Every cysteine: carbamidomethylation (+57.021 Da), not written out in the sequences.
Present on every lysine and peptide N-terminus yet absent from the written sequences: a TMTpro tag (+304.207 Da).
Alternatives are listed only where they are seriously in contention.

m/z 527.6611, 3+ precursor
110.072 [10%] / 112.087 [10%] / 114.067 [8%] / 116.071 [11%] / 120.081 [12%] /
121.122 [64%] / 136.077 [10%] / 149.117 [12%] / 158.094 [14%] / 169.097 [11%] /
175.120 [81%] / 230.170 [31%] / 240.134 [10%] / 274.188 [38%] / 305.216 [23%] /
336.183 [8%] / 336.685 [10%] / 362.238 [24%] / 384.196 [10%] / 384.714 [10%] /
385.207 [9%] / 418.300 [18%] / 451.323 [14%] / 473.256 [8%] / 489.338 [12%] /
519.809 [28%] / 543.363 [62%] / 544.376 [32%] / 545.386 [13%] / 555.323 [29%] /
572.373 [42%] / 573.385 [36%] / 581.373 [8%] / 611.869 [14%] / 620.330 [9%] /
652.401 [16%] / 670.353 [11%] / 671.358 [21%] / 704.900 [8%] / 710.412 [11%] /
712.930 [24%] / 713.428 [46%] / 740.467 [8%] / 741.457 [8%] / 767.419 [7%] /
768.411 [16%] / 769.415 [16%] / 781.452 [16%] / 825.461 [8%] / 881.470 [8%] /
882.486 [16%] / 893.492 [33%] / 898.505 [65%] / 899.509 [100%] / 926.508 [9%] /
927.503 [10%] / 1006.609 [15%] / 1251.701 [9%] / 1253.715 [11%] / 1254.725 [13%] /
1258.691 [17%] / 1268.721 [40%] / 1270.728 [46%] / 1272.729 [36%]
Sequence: DKADAILAR
Estimated probability: 0.98
PTMs: only the fixed ones; Chemical formula: C57[13C]14H123N15[15N]4O20; Theoretical neutral mass: 1579.9543 Da; Bonds covered: 5 of 8; Source protein: Golgin subfamily A member 4 (Golga4, Q91VW5); Location: 1256-1264; Precursor neutral mass: 1579.961 Da; Order taken from the database: K2-D4, L7-A8
Matched peaks:
175.120 → y1
543.363 → y5
581.373 → y8 2+
519.809 → b4 2+
555.323 → b5 2+
611.869 → b6 2+
158.094 → y1-NH3
112.087 → Imm-R-NH3
305.216 → whole tag

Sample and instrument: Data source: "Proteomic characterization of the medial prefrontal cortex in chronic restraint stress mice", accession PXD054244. Sample from Mus musculus. The peptides come from proteins digested with trypsin. Measured on Orbitrap Fusion Lumos.